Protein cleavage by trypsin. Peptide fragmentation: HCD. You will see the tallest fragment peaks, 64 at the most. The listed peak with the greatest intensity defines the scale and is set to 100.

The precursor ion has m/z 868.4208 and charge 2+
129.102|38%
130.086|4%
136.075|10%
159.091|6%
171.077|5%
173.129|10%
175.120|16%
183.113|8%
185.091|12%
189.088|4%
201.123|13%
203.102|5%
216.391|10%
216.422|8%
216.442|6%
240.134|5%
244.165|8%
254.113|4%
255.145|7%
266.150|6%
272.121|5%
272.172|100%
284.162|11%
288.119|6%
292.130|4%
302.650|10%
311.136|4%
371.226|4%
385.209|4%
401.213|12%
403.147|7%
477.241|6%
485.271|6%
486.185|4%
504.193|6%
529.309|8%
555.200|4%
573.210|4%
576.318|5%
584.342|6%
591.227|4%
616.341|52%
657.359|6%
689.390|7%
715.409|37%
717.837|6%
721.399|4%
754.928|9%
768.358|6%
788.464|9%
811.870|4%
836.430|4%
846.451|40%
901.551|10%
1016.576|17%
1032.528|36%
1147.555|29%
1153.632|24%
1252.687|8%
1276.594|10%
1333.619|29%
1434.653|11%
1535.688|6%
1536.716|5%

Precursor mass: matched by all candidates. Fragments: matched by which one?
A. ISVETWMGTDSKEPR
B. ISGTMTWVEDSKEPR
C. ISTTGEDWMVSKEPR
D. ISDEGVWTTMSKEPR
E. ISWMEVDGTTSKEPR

C.

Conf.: 0.99
Labelled peaks:
  272.172 y2
  616.341 y5
  846.451 y7
  715.409 y6
  1032.528 y8
  1147.555 y9
  1333.619 y11
  175.120 y1
  201.123 b2
  401.213 y3
  185.091 internal TT-H2O
  1434.653 y12
  284.162 b3-H2O
  173.129 a2
  1276.594 y10
  183.113 b2-H2O
  529.309 y4
  403.147 internal TGED
  255.145 y2-NH3
  159.091 imm W
  717.837 y12(2+)
  768.358 y13(2+)
  288.119 internal TGE
  203.102 internal TT
  171.077 internal ST-H2O
  385.209 b4-H2O
  811.870 y14(2+)
  189.088 internal ST
Probable second peptide in the scan: LDKGAVHDIVLVGGSTR, charge 2, m/z 868.99; its peaks: y5 477.241, b5 485.271, b6 584.342, y7 689.390, b7 721.399, y8 788.464, b8 836.430, y9 901.551, y10 1016.576, y11 1153.632